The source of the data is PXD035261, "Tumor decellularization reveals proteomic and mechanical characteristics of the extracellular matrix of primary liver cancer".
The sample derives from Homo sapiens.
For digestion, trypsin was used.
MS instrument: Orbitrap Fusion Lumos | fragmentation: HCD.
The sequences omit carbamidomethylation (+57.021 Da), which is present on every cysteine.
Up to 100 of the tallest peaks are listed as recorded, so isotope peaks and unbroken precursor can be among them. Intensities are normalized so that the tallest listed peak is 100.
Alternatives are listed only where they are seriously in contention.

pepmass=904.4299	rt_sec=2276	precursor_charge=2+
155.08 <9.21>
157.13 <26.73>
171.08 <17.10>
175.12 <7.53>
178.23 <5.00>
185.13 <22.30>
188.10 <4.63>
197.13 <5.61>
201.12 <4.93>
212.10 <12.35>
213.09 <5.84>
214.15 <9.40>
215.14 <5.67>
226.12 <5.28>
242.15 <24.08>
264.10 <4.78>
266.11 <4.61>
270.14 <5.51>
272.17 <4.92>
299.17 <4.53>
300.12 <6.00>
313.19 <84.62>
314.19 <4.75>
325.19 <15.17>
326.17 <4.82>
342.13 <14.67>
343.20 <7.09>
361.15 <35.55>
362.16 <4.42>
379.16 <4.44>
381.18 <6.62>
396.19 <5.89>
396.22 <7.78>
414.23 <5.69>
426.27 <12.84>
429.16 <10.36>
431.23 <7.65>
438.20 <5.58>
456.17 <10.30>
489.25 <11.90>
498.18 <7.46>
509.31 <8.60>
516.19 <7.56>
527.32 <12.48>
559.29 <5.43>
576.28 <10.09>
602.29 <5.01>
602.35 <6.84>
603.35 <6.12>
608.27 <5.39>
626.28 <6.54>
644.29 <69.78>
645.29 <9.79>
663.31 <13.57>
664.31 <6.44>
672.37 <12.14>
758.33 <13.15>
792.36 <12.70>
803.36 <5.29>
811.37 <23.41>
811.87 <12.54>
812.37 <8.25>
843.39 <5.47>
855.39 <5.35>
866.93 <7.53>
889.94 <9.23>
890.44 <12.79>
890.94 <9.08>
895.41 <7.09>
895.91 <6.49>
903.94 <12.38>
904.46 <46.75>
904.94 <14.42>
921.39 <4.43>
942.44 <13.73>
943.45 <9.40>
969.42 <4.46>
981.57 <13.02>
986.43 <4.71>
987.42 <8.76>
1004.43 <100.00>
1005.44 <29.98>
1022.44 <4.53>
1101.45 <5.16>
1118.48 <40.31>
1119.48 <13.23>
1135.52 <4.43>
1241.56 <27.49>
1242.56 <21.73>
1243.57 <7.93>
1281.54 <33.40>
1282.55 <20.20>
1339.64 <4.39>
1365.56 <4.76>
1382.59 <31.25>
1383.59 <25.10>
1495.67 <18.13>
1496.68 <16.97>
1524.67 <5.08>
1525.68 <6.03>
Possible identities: {"AIQLTYNPDESSKPNM": "secure, 99%"}
Modified residues: none; Chemical formula: C77H122N20O28S; Calculated monoisotopic mass: 1806.8458 Da; Precursor error: -0.3 ppm; Intensity explained: 63%; Backbone bonds with an ion: 12 of 15; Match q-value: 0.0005; Protein's organism: Homo sapiens; Peptide ends: one end was not made by the enzyme; Order not fixed by the main ion series: A1-I2, P8-D9, N15-M16
Fragment ions: y2 = 264.10, y3 = 361.15, y4 = 489.25, y5 = 576.28, y6 = 663.31, y7 = 792.36, y9 = 1004.43, y10 = 1118.48, y11 = 1281.54, y12 = 1382.59, y13 = 1495.67, b2 = 185.13, b3 = 313.19, b4 = 426.27, b5 = 527.32, y9-H2O = 986.43, y10-NH3 = 1101.45, y12-NH3 = 1365.56, y14-H2O 2+ = 803.36, b5-H2O = 509.31, b6-H2O = 672.37, a2 = 157.13, int LT-H2O = 197.13, int NP = 212.10, int PD = 213.09, int IQ-CO = 214.15, int LT = 215.14, int IQ = 242.15, int QLT-H2O = 325.19, int PDE = 342.13, int QLT = 343.20, int TYN = 379.16, int PDES = 429.16, int NPDE = 456.17, int PDESS = 516.19, int PDESSK = 644.29, b3 13C = 314.19, y3 13C = 362.16, int PDESSK 13C = 645.29, y6 13C = 664.31, y9 13C = 1005.44, y10 13C = 1119.48, y11 13C = 1282.55, y12 13C = 1383.59, y13 13C = 1496.68